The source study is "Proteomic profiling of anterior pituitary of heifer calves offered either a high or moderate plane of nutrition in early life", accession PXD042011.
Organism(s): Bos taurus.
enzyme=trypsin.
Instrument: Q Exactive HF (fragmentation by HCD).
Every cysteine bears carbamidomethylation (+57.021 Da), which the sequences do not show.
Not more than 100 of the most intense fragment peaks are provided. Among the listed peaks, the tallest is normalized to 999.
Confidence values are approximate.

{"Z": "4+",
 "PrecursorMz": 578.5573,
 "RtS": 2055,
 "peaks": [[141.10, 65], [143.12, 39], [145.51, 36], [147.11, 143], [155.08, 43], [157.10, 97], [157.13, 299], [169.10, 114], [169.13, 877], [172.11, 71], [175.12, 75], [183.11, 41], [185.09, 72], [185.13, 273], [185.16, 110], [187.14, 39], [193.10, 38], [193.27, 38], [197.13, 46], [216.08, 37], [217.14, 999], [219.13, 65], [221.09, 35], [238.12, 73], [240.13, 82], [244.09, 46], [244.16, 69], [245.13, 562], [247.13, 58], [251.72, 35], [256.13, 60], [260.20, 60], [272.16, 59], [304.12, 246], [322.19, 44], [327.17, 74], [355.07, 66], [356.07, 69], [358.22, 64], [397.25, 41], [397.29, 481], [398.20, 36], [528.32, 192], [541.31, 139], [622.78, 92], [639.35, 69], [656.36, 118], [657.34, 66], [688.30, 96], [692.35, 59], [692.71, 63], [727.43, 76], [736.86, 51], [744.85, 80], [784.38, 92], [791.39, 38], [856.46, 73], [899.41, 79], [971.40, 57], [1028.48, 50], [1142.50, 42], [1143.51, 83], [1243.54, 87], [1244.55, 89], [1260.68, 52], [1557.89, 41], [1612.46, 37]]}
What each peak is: 147.11: y1, 157.13: a2, 185.13: b2, 244.16: y2, 272.16: b3, 528.32: y5, 639.35: y6-NH3, 727.43: y7, 736.86: y14^2+, 784.38: b16-NH3^2+, 856.46: y8, 1260.68: y12
Peptide: LASPAAAEKPDLAGYEAQGARPK
Certainty: 90%
Chemical formula: C101H163N29O33
Calculated monoisotopic mass: 2310.1968 Da
Explained intensity: 19%
Cleavages seen: 9 of 22
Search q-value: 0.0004
Source protein: G-protein-signaling modulator 1 (GPSM1, A0A3Q1MKT3)
Protein positions: 414-436
Protein's organism: Bos taurus
Observed mass: 2310.200 Da